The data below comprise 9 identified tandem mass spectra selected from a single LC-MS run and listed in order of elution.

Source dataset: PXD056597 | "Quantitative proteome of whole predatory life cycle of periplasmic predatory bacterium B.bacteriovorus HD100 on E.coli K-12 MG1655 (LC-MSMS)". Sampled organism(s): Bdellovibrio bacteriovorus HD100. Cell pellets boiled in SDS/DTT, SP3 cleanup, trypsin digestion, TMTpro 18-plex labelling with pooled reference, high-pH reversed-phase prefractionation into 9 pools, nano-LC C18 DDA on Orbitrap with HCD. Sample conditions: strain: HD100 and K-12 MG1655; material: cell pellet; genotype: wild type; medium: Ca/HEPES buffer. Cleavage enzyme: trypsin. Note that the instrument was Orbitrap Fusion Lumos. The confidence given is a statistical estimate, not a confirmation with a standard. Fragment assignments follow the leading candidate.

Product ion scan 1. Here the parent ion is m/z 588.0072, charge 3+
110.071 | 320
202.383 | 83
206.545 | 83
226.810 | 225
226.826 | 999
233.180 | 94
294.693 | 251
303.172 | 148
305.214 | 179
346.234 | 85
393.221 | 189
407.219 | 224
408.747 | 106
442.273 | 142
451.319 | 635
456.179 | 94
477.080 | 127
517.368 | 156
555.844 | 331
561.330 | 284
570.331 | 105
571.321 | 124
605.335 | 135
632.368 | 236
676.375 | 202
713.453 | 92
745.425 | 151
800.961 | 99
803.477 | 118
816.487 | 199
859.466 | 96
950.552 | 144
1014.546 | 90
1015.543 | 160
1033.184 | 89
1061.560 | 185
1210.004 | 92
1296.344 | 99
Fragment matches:
- 451.319: y1 +K[TMTpro]
- 294.693: y2++ +H
- 816.487: y4 +DI
- 408.747: y4++
- 561.330: b3 +[TMTpro]-NAA
- 632.368: b4 +A
- 1061.560: b8
- 110.071: H immonium
- 305.214: tag ion
Assignment: [TMTpro]-NAAAQSVDIHK[TMTpro]
Confidence: 99%
Mods: a TMTpro tag on the N-terminus and a TMTpro tag on K11

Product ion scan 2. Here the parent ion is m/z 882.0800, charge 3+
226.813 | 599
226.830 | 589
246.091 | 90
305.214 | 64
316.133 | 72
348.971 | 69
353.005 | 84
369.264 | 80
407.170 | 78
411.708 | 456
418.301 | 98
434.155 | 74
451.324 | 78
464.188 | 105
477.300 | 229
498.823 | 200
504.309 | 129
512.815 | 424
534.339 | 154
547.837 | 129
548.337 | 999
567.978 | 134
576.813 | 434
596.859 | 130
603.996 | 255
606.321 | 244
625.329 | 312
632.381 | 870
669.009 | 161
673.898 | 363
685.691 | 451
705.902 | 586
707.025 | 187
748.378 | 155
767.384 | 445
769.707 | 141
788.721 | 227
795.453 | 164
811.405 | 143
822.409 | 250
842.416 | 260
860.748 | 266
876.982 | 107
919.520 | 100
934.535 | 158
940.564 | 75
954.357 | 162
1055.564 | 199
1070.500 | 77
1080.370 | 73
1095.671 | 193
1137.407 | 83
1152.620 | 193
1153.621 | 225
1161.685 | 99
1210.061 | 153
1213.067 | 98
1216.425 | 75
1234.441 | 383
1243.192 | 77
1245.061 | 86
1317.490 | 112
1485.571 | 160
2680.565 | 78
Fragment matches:
- 1080.370: y11
- 1137.407: y12 +G
- 1234.441: y13 +P
- 954.357: y20++
- 369.264: b1++ +[TMTpro]-K[TMTpro]
- 477.300: b3++ +ES
- 512.815: b4++ +A
- 1095.671: b5 +A
- 548.337: b5++
- 596.859: b6++ +P
- 632.381: b7++ +A
- 705.902: b8++ +M[Oxidation]
- 1216.425: y13-H2O
- 1317.490: y14-CH4SO
- 1485.571: y16-CH4SO
- 504.309: b4-NH3++
- 860.748: prec-CH4SO+++
- 246.091: internal GMG
- 316.133: internal PAM[Oxidation]
- 407.170: internal PGHD
- 464.188: internal PGHDG
- 305.214: tag ion
Assignment: [TMTpro]-K[TMTpro]ESAAPAM[Oxidation]PGHDGMGGMGGMM
Confidence: 90%
Mods: a TMTpro tag on the N-terminus, a TMTpro tag on K1 and oxidation on M8

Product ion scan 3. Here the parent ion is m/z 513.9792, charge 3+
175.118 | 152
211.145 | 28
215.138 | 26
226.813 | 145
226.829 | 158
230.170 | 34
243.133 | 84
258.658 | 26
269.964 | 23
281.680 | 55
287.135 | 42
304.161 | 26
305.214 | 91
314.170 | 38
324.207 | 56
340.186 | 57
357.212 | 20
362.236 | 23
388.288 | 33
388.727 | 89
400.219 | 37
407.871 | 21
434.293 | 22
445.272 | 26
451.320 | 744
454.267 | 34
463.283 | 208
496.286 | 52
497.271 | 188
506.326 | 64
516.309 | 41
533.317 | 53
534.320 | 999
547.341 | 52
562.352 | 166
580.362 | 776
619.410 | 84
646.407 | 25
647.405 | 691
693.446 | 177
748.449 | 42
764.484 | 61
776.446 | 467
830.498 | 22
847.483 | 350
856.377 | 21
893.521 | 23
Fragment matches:
- 451.320: y1 +K[TMTpro]
- 580.362: y2 +E
- 693.446: y3 +L
- 764.484: y4 +A
- 893.521: y5 +E
- 362.236: b1 +[TMTpro]-G
- 463.283: b2 +T
- 534.320: b3 +A
- 647.405: b4 +I
- 776.446: b5 +E
- 847.483: b6 +A
- 434.293: y1-NH3
- 562.352: y2-H2O
- 281.680: y2-H2O++
- 445.272: b2-H2O
- 516.309: b3-H2O
- 506.326: a3
- 619.410: a4
- 748.449: a5
- 215.138: internal IE-CO
- 243.133: internal IE
- 314.170: internal AIE
- 305.214: tag ion
Assignment: [TMTpro]-GTAIEALEK[TMTpro]
Confidence: 99%
Mods: a TMTpro tag on the N-terminus and a TMTpro tag on K9

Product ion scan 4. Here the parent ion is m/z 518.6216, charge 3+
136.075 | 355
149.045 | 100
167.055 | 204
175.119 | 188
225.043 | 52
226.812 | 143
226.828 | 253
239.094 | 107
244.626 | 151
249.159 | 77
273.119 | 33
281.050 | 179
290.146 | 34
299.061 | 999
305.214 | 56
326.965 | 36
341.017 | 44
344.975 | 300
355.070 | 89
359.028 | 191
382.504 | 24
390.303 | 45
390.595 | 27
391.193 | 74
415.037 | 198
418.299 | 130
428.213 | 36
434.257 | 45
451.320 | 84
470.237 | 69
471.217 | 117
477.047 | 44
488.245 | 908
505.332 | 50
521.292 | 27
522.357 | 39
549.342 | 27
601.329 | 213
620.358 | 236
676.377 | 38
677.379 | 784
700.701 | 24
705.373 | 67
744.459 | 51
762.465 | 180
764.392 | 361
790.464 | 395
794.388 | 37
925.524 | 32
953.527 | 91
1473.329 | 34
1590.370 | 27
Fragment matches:
- 175.119: y1 +R
- 290.146: y2 +D
- 391.193: y3 +T
- 488.245: y4 +P
- 244.626: y4++
- 601.329: y5 +L
- 764.392: y6 +Y
- 418.299: b1 +[TMTpro]-L
- 505.332: b2 +S
- 620.358: b3 +D
- 677.379: b4 +G
- 790.464: b5 +I
- 953.527: b6 +Y
- 273.119: y2-NH3
- 470.237: y4-H2O
- 471.217: y4-NH3
- 390.303: a1
- 762.465: a5
- 136.075: Y immonium
- 305.214: tag ion
Assignment: [TMTpro]-LSDGIYLPTDR
Confidence: 99%
Mods: a TMTpro tag on the N-terminus

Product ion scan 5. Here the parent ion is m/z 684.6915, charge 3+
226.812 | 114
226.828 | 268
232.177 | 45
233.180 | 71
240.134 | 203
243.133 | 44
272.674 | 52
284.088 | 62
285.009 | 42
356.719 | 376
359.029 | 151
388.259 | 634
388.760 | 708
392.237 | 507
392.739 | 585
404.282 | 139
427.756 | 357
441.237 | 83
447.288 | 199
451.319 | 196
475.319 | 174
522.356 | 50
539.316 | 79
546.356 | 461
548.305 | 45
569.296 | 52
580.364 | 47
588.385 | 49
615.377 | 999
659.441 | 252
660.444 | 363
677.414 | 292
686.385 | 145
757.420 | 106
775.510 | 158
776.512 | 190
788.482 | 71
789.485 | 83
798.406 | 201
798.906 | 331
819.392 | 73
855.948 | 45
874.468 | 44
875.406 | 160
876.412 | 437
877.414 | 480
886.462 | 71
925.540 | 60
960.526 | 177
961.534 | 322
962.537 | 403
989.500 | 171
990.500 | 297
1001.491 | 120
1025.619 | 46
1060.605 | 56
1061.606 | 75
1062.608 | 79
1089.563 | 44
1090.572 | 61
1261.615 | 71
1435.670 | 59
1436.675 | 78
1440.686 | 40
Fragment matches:
- 451.319: y1 +K[TMTpro]
- 580.364: y2 +E
- 677.414: y3 +P
- 539.316: b2 +[TMTpro]-SF
- 686.385: b3 +F
- 757.420: b4 +A
- 886.462: b5 +E
- 1001.491: b6 +D
Assignment: [TMTpro]-SFFAEDM[Oxidation]NLPEK[TMTpro]
Confidence: 90%
Mods: a TMTpro tag on the N-terminus, oxidation on M7 and a TMTpro tag on K12

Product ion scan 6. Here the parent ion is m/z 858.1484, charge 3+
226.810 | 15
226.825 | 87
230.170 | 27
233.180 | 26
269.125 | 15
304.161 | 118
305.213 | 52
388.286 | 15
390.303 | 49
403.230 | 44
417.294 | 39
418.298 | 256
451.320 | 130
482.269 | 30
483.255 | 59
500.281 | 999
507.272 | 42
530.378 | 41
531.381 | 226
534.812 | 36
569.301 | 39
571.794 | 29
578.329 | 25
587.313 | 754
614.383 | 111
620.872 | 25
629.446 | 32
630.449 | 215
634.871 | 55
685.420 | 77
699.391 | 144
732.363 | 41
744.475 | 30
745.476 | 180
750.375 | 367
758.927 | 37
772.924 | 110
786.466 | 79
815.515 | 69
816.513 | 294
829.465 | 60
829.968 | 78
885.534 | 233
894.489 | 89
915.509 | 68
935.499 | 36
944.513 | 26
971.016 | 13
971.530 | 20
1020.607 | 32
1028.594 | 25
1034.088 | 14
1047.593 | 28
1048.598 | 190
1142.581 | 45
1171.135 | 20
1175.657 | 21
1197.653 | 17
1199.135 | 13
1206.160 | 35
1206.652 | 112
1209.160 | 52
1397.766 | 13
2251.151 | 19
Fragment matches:
- 451.320: y1 +K[TMTpro]
- 614.383: y2 +Y
- 685.420: y3 +A
- 786.466: y4 +T
- 915.509: y5 +E
- 1028.594: y6 +L
- 1175.657: y7 +F
- 507.272: b2 +[TMTpro]-SD
- 534.812: b4++ +K[TMTpro]E
- 578.329: b5++ +S
- 634.871: b6++ +L
- 1397.766: b7 +E
- 699.391: b7++
- 772.924: b8++ +F
- 829.465: b9++ +L
- 944.513: b11++ +ET
- 935.499: b11-H2O++
- 971.016: b12-H2O++
- 305.213: tag ion
- 829.968: b9++ M+1
Assignment: [TMTpro]-SDK[TMTpro]ESLEFLETAYK[TMTpro]
Confidence: 99%
Mods: a TMTpro tag on the N-terminus, a TMTpro tag on K3 and a TMTpro tag on K14

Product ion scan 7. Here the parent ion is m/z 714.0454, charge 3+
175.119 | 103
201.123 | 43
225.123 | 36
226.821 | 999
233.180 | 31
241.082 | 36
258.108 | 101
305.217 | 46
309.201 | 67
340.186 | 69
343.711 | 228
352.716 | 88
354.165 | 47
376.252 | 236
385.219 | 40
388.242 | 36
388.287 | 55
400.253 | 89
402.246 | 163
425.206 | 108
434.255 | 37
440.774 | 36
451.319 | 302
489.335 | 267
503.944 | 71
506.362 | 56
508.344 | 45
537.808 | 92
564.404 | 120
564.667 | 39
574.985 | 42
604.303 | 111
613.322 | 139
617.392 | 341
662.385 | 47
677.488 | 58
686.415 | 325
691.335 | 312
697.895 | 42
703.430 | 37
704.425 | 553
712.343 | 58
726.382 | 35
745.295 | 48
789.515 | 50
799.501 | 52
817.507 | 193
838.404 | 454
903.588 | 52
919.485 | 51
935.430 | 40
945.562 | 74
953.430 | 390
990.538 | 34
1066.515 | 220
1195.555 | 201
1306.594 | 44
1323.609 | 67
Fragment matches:
- 175.119: y1 +R
- 402.246: y3 +QV
- 604.303: y5 +SD
- 691.335: y6 +S
- 838.404: y7 +F
- 953.430: y8 +D
- 1066.515: y9 +L
- 1195.555: y10 +E
- 1323.609: y11 +Q
- 376.252: b1 +[TMTpro]-A
- 489.335: b2 +L
- 617.392: b3 +Q
- 704.425: b4 +S
- 817.507: b5 +L
- 945.562: b6 +Q
- 385.219: y3-NH3
- 1306.594: y11-NH3
- 686.415: b4-H2O
- 799.501: b5-H2O
- 789.515: a5
- 201.123: internal SL
- 258.108: internal QE
Assignment: [TMTpro]-ALQSLQELDFSSDQVR
Confidence: 99%
Mods: a TMTpro tag on the N-terminus

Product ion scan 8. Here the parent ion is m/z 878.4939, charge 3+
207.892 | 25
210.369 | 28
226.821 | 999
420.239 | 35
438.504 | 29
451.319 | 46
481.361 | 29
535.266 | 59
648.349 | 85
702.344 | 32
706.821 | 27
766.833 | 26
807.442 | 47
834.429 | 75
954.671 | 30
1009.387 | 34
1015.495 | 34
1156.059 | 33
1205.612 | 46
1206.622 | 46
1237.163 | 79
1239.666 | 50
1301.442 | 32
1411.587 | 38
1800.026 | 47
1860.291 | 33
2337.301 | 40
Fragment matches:
- 451.319: y1 +K[TMTpro]
- 1800.026: y10
- 420.239: b1 +[TMTpro]-D
- 535.266: b2 +D
- 648.349: b3 +L
- 834.429: b4 +W
Assignment: [TMTpro]-DDLWPFLETEEAK[TMTpro]K[TMTpro]
Confidence: 90%
Mods: a TMTpro tag on the N-terminus, a TMTpro tag on K13 and a TMTpro tag on K14

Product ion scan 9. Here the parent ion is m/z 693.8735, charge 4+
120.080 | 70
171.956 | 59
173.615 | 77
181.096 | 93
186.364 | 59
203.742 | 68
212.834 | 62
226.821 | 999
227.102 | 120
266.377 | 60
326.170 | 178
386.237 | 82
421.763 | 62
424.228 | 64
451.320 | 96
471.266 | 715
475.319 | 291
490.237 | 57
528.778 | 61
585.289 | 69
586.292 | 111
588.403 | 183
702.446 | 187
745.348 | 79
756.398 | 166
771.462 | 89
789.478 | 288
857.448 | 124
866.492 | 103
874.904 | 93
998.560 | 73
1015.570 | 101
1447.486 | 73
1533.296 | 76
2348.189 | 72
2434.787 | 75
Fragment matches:
- 471.266: y4
- 586.292: y5 +D
- 756.398: y7 +GL
- 857.448: y8 +T
- 475.319: b2 +[TMTpro]-GL
- 588.403: b3 +I
- 702.446: b4 +N
- 789.478: b5 +S
- 1015.570: b7 +PE
- 771.462: b5-H2O
- 227.102: internal PE
- 326.170: internal PEV
- 585.289: internal PTTGLD
- 120.080: F immonium
Assignment: [TMTpro]-GLINSPEVVFLDEPTTGLDPQAR
Confidence: 90%
Mods: a TMTpro tag on the N-terminus